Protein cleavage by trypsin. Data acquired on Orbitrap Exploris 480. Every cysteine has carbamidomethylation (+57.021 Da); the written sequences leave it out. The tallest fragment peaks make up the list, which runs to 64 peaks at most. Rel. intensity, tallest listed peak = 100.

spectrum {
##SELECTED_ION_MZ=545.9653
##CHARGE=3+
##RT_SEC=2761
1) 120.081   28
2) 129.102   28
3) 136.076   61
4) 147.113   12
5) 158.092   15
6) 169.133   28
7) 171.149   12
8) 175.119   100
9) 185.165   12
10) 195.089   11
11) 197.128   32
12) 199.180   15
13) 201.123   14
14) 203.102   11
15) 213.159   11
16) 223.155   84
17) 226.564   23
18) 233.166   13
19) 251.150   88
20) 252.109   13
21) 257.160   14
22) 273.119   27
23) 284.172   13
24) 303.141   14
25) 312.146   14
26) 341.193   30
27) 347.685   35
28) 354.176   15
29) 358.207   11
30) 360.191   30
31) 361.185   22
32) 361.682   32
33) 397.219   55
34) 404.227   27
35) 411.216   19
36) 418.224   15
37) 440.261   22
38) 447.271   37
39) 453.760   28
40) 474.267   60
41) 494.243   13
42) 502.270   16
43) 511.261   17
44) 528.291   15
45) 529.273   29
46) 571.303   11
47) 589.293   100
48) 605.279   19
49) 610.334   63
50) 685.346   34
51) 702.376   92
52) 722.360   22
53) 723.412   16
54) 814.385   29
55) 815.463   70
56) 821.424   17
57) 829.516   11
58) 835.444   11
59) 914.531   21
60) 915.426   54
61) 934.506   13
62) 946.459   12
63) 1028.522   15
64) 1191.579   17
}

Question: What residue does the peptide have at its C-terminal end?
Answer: Arginine, R.

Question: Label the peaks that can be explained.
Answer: 175.119 y1 | 361.185 y3 | 474.267 y4 | 589.293 y5 | 702.376 y6 | 815.463 y7 | 914.531 y8 | 252.109 b2 | 494.243 b4 | 312.146 b5^2 | 722.360 b6 | 361.682 b6^2 | 821.424 b7 | 411.216 b7^2 | 934.506 b8 | 158.092 y1-NH3 | 273.119 y2-NH3 | 685.346 y6-NH3 | 605.279 b5-H2O | 303.141 b5-H2O^2

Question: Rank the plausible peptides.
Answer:
1) HNNKEVVLIDIADR, high, 99%
Likely also present: HIPVYITENMVGHK, 3+, precursor 546.62. Ions: 147.113 y1 | 251.150 b2 | 284.172 y2 | 341.193 y3 | 440.261 y4 | 447.271 b4 | 571.303 y5 | 610.334 b5 | 814.385 y7 | 1028.522 y9 | 1191.579 y10